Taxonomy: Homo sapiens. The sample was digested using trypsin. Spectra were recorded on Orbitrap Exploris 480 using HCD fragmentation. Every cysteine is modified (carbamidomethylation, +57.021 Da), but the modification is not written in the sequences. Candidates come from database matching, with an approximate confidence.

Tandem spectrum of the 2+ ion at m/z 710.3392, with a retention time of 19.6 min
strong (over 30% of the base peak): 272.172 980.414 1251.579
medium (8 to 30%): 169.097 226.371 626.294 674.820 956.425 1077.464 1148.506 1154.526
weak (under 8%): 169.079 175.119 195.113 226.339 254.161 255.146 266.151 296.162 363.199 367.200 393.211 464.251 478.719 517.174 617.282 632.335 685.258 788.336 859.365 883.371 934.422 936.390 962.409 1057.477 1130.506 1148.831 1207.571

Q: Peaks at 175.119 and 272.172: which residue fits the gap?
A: They sit 97.053 apart, and that matches proline (P) (residue mass 97.053).

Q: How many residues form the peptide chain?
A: 14 residues in total.

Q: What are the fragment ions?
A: 175.119: y(1) +R | 272.172: y(2) +P | 788.336: y(7) | 956.425: y(9) +PA | 478.719: y(9)²⁺ | 1057.477: y(10) +T | 1154.526: y(11) +P | 1251.579: y(12) +P | 626.294: y(12)²⁺ | 674.820: y(13)²⁺ +P | 169.097: b(2) +AP | 266.151: b(3) +P | 363.199: b(4) +P | 464.251: b(5) +T | 632.335: b(7) +PA | 1148.506: b(12) | 254.161: y(2)-H2O | 255.146: y(2)-NH3 | 617.282: y(12)-H2O²⁺ | 195.113: int PP | 296.162: int PPT | 367.200: int PTPA | 393.211: int PPPT | 517.174: int PSGCD

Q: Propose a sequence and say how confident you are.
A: APPPTPAPSGCDPR
Assignment confidence: 99%

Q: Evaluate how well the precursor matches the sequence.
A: Against the calculated m/z of 710.3379, the error is +1.8 ppm.

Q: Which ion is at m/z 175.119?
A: m/z 175.119 is identified as y(1), representing the last residue (R), charge 1+.

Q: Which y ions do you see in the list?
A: y1, y2, y7, y9, y10, y11, y12 and y13.

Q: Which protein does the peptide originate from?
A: Protein phosphatase 1 regulatory subunit 3D (PPP1R3D, O95685), residues 50 to 63.